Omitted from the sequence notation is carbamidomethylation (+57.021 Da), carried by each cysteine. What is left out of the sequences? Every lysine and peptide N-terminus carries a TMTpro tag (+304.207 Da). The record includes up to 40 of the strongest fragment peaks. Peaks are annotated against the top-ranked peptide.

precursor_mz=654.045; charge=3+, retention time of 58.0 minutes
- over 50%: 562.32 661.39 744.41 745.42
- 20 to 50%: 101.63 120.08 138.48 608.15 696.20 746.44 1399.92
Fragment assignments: 744.41 -> y6; 562.32 -> b2 +QE; 661.39 -> b3 +V
Rank 1: QEVLTEVIPMLEVR - low, 60%

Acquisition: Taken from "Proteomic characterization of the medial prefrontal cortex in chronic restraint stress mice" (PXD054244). The sample comes from Mus musculus. Protease for the digest: trypsin. Acquisition was done on Orbitrap Fusion Lumos.